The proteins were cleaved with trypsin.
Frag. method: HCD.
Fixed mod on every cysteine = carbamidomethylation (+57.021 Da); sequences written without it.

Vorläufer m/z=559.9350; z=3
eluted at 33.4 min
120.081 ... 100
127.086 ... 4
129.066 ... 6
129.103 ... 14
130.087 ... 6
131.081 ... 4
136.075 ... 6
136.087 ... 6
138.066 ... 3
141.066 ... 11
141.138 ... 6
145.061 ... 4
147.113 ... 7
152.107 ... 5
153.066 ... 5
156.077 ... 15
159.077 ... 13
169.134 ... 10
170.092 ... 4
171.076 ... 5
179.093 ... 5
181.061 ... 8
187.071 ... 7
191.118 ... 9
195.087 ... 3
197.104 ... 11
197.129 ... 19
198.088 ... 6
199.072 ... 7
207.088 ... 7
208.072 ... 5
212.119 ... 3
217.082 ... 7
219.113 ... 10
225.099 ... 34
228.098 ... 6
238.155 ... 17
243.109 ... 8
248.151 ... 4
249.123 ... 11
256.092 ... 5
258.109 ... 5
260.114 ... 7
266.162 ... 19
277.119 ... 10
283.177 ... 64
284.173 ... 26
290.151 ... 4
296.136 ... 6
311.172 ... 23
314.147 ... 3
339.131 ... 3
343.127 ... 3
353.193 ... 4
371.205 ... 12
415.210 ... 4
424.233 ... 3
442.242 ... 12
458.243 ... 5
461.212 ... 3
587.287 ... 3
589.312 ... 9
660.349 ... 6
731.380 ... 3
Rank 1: NT(-h2o)IFESGTDAAFASHK 0.65; else NTIFESGT(-h2o)DAAFASHK 0.05; else NTIFE(-h2o)SGTDAAFASHK 0.05
These differ only in where the modification sits.
Identified fragments for the leading candidate:
120.081 ... 100 Imm-F
127.086 ... 4 ?
129.066 ... 6 ?
129.103 ... 14 y1-H2O
130.087 ... 6 y1-NH3
131.081 ... 4 int(GT-CO)
136.075 ... 6 ?
136.087 ... 6 ?
138.066 ... 3 ?
141.066 ... 11 int(GT-H2O)
141.138 ... 6 ?
145.061 ... 4 int(SG)
147.113 ... 7 y1
152.107 ... 5 ?
153.066 ... 5 ?
156.077 ... 15 ?
159.077 ... 13 int(GT)
169.134 ... 10 int(T(-h2o)I-CO)
170.092 ... 4 a2
171.076 ... 5 ?
179.093 ... 5 ?
181.061 ... 8 b2-NH3
187.071 ... 7 int(DA)
191.118 ... 9 int(AF-CO)
195.087 ... 3 ?
197.104 ... 11 int(SH-CO)
197.129 ... 19 int(T(-h2o)I)
198.088 ... 6 b2
199.072 ... 7 int(ES-H2O)
207.088 ... 7 int(SH-H2O)
208.072 ... 5 ?
212.119 ... 3 ?
217.082 ... 7 int(ES)
219.113 ... 10 int(AF)
225.099 ... 34 int(SH)
228.098 ... 6 ?
238.155 ... 17 ?
243.109 ... 8 ?
248.151 ... 4 ?
249.123 ... 11 int(FE-CO)
256.092 ... 5 ?
258.109 ... 5 int(DAA)
260.114 ... 7 ?
266.162 ... 19 y2-H2O
277.119 ... 10 int(FE)
283.177 ... 64 a3
284.173 ... 26 y2
290.151 ... 4 int(AAF)
296.136 ... 6 int(ASH)
311.172 ... 23 b3
314.147 ... 3 ?
339.131 ... 3 ?
343.127 ... 3 ?
353.193 ... 4 y3-H2O
371.205 ... 12 y3
415.210 ... 4 ?
424.233 ... 3 y4-H2O
442.242 ... 12 y4
458.243 ... 5 b4
461.212 ... 3 ?
587.287 ... 3 b5
589.312 ... 9 y5
660.349 ... 6 y6
731.380 ... 3 y7